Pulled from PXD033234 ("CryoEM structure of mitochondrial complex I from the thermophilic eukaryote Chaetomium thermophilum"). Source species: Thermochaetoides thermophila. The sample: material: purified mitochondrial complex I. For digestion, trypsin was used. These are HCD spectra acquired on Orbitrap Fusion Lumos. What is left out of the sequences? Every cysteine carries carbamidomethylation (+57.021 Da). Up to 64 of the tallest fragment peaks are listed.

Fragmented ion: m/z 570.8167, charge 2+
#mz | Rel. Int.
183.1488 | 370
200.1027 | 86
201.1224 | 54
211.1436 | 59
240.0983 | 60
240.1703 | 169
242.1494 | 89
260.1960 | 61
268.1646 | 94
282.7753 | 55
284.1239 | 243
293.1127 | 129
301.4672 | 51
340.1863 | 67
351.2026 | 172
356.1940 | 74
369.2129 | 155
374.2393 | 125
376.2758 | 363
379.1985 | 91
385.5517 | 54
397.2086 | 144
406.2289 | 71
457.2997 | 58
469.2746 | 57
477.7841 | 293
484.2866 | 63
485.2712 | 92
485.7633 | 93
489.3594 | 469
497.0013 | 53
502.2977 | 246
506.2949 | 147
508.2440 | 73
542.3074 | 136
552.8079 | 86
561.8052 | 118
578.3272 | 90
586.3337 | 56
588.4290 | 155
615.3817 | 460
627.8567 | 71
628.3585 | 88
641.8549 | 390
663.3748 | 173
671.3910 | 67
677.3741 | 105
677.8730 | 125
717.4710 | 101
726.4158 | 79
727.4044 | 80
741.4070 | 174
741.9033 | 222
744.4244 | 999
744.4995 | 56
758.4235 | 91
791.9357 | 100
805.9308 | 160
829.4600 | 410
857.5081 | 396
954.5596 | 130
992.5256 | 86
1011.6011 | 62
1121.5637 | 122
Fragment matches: y2+ +LK = 260.1960 | y3+ +N = 374.2393 | y4+ +Q = 502.2977 | y5+ +I = 615.3817 | y6+ +E = 744.4244 | y7+ +I = 857.5081 | y8+ +P = 954.5596 | y8++ = 477.7841 | y9++ +G = 506.2949 | b3+ +(ac)-SGP = 284.1239 | b4+ +I = 397.2086 | y4-H2O+ = 484.2866 | y4-NH3+ = 485.2712 | y6-H2O+ = 726.4158 | y6-NH3+ = 727.4044 | y8-NH3++ = 469.2746 | b4-H2O+ = 379.1985 | b5-H2O+ = 508.2440 | a4+ = 369.2129 | prec-H2O++ = 561.8052 | internal-GPI = 268.1646 | internal-PIE = 340.1863 | internal-IQN = 356.1940
Likeliest peptide: (ac)-SGPIEIQNLK
Estimated probability: 0.99
Other contenders: none found
Modifications: acetylation on the N-terminus; Precursor error: +0.2 ppm; Intensity explained: 43%; Backbone bonds with an ion: 8 of 9; Protein: SUI1 domain-containing protein (CTHT_0011990, G0S115); Protein positions: 2-11; Measured neutral mass: 1139.619 Da; Order not fixed by the main ion series: L9-K10